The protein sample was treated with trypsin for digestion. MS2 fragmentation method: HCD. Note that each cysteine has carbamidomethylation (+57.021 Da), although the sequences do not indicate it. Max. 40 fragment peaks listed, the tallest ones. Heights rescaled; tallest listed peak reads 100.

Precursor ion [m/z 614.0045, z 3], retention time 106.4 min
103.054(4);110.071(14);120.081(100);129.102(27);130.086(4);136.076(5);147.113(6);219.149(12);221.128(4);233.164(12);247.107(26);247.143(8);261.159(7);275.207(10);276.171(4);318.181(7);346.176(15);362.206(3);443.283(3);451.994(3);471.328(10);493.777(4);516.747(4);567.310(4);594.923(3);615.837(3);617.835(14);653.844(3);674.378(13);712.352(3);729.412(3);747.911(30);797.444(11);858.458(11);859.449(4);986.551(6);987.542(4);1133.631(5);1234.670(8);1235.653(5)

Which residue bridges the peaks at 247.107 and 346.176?
Difference 99.069, in line with valine (V) (residue mass 99.068).

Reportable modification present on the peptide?
Reportable modification: yes; acetylation on the N-terminus.

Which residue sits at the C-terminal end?
Lysine, K.

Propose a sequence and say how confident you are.
(+42.01)-GFVFITFKEEEPVKK
Confidence: 90%

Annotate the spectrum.
147.113 is y1, 275.207 is y2, 471.328 is y4, 729.412 is y6, 858.458 is y7, 986.551 is y8, 493.777 is y8++, 1133.631 is y9, 567.310 is y9++, 1234.670 is y10, 617.835 is y10++, 674.378 is y11++, 747.911 is y12++, 797.444 is y13++, 247.107 is b2, 346.176 is b3, 129.102 is y1-H2O, 130.086 is y1-NH3, 318.181 is a3, 219.149 is FV-CO internal, 233.164 is FI-CO internal, 247.143 is FV internal, 261.159 is FI internal, 276.171 is FK internal, 362.206 is FIT internal, 120.081 is immonium F

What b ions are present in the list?
b2 and b3.

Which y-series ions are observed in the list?
y1, y2, y4, y6, y7, y8, y9, y10, y11, y12 and y13.